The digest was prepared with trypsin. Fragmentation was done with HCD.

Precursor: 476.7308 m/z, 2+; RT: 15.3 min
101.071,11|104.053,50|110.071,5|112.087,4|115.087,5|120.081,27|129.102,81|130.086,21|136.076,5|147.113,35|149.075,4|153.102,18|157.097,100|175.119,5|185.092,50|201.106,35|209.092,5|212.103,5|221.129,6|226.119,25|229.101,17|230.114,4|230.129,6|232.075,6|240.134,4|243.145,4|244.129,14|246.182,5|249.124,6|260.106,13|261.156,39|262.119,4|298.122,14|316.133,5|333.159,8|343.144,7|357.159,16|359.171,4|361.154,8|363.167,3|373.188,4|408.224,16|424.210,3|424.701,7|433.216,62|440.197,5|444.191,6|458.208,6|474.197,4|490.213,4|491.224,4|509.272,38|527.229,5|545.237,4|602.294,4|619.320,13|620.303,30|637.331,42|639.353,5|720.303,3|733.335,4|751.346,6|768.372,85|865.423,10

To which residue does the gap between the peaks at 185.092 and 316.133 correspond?
They sit 131.041 apart, and that matches methionine (M) (residue mass 131.040).

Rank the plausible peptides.
  SPMQTFNK	0.99

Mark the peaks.
| m/z | ion |
|---|---|
| 157.097 | a_2 |
| 768.372 | y_6 |
| 129.102 | y_1-H2O |
| 433.216 | y_7++ |
| 185.092 | b_2 |
| 104.053 | imm M |
| 637.331 | y_5 |
| 261.156 | y_2 |
| 509.272 | y_4 |
| 147.113 | y_1 |
| 201.106 | int. PM-CO |
| 620.303 | y_5-NH3 |
| 120.081 | imm F |
| 130.086 | y_1-NH3 |
| 229.101 | int. PM |
| 408.224 | y_3 |
| 357.159 | int. PMQ |
| 298.122 | b_3-H2O |
| 244.129 | y_2-NH3 |
| 260.106 | int. MQ |
| 619.320 | y_5-H2O |
| 101.071 | imm Q |
| 865.423 | y_7 |
| 361.154 | int. MQT |
| 343.144 | int. MQT-H2O |
| 424.701 | y_7-NH3++ |
| 444.191 | b_4 |
| 221.129 | int. TF-CO |
| 751.346 | y_6-NH3 |
| 249.124 | int. TF |
| 458.208 | int. PMQT |
| 316.133 | b_3 |
| 527.229 | b_5-H2O |
| 212.103 | int. QT-H2O |
| 262.119 | int. FN |
| 230.114 | int. QT |
| 243.145 | y_2-H2O |
| 545.237 | b_5 |
| 491.224 | int. QTFN |
| 363.167 | int. TFN |
| 424.210 | y_7-H2O++ |

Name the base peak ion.
m/z 157.097 is due to a_2, that is, the first 2 residues (SP), charge 1+, minus CO.

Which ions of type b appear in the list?
b2, b3, b4 and b5.

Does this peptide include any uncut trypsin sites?
There are none.